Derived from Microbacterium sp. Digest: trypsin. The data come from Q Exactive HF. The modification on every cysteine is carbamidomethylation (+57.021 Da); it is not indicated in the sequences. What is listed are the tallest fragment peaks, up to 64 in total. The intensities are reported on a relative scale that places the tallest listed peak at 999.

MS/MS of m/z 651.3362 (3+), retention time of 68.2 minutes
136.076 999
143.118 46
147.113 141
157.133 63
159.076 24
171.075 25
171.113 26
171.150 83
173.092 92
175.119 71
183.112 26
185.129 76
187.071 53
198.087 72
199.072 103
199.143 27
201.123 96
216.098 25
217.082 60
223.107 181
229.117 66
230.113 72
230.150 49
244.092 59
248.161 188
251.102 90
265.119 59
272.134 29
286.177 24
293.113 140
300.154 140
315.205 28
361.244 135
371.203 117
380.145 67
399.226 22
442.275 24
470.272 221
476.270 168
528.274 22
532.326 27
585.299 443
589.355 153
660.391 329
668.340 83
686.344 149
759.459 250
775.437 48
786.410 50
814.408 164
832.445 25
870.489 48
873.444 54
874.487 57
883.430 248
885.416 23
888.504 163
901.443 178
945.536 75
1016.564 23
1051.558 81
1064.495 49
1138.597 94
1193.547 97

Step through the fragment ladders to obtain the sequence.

The precursor appears at m/z 651.3362 with charge 3+; its neutral mass is 1950.987 Da.

In the y series, reading runs from the C-terminus and begins at water plus a proton (19.018):
y1 147.113: +128.095 = K
y2 248.161: +101.048 = T
y3 361.244: +113.083 = L/I
y4 476.270: +115.026 = D
y5 589.355: +113.085 = L/I
y6 660.391: +71.036 = A
y7 759.459: +99.068 = V
y8 888.504: +129.045 = E
y9 1051.558: +163.054 = Y
y10 1138.597: +87.039 = S
Step from the final y ion to the whole peptide (MH+): 813.40 = a gap of unknown composition

We read the b series from the N-terminus, starting from a proton (1.007):
b2 272.134: +271.127 = a mass that would fit D + R
b3 371.203: +99.069 = V
b4 470.272: +99.069 = V
b5 585.299: +115.027 = D
b6 686.344: +101.045 = T
b7 814.408: +128.064 = Q
b8 901.443: +87.035 = S
b9 1064.495: +163.052 = Y
b10 1193.547: +129.052 = E

Partial sequence: <271.127>VVDTQSYEVALDLTK. Mass does not tell L from I, so L stands for either.

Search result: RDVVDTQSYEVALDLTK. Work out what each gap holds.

271.127: RD, 271.128 by calculation
Calculated mass 1950.990 Da; observed 1950.987 Da.

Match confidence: very high
Explained peaks: y1 = 147.113, y2 = 248.161, y3 = 361.244, y4 = 476.270, y5 = 589.355, y6 = 660.391, y7 = 759.459, y8 = 888.504, y9 = 1051.558, y10 = 1138.597, b2 = 272.134, b3 = 371.203, b4 = 470.272, b5 = 585.299, b6 = 686.344, b7 = 814.408, b8 = 901.443, b9 = 1064.495, b10 = 1193.547, y2-H2O = 230.150, y5-H2O^2 = 286.177, y8-H2O = 870.489, b6-H2O = 668.340, b8-H2O = 883.430, a4 = 442.275, a7 = 786.410, a8 = 873.444, int(VA-CO) = 143.118, int(AL-CO) = 157.133, int(VA) = 171.113, int(VV-CO) = 171.150, int(AL) = 185.129, int(QS-H2O) = 198.087, int(DT-H2O) = 199.072, int(VV) = 199.143, int(EV-CO) = 201.123, int(QS) = 216.098, int(DT) = 217.082, int(SY-CO) = 223.107, int(EV) = 229.117, int(TQ) = 230.113, int(SY) = 251.102, int(YE-CO) = 265.119, int(YE) = 293.113, int(EVA) = 300.154, int(SYE) = 380.145, int(VALD) = 399.226, immonium Y = 136.076